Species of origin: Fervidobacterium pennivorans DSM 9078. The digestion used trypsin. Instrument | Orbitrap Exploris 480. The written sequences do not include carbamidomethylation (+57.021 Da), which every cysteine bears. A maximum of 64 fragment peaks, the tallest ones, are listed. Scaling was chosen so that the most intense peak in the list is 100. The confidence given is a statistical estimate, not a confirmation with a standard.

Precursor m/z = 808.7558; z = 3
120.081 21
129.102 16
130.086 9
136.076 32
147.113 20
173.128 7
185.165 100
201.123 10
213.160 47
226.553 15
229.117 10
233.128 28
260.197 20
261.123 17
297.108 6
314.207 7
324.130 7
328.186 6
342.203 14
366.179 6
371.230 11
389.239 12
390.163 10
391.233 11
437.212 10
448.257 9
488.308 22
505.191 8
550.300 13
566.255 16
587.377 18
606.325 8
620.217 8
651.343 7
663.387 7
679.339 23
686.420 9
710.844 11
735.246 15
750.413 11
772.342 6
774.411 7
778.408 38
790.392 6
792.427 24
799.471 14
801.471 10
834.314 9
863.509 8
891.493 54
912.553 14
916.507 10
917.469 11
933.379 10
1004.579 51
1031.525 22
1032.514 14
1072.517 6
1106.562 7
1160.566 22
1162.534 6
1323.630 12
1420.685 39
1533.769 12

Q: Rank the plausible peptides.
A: IVELADHILPYEDDDVVVEIK
Certainty: confident
Alternatives: n/a

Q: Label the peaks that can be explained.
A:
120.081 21 ?
129.102 16 y1-H2O
130.086 9 y1-NH3
136.076 32 imm Y
147.113 20 y1
173.128 7 ?
185.165 100 a2
201.123 10 int VE-CO
213.160 47 b2
226.553 15 ?
229.117 10 int VE
233.128 28 int PY-CO
260.197 20 y2
261.123 17 int PY
297.108 6 ?
314.207 7 a3
324.130 7 int ADH
328.186 6 int VVE
342.203 14 b3
366.179 6 int DHI
371.230 11 y3-H2O
389.239 12 y3
390.163 10 int PYE
391.233 11 ?
437.212 10 int LADH
448.257 9 ?
488.308 22 y4
505.191 8 int PYED
550.300 13 ?
566.255 16 ?
587.377 18 y5
606.325 8 ?
620.217 8 int PYEDD
651.343 7 ?
663.387 7 ?
679.339 23 ?
686.420 9 ?
710.844 11 y12²⁺
735.246 15 int PYEDDD
750.413 11 a7
772.342 6 ?
774.411 7 ?
778.408 38 b7
790.392 6 ?
792.427 24 ?
799.471 14 ?
801.471 10 y7
834.314 9 ?
863.509 8 ?
891.493 54 b8
912.553 14 ?
916.507 10 y8
917.469 11 ?
933.379 10 ?
1004.579 51 b9
1031.525 22 y9
1032.514 14 ?
1072.517 6 ?
1106.562 7 y19²⁺
1160.566 22 y10
1162.534 6 ?
1323.630 12 y11
1420.685 39 y12
1533.769 12 y13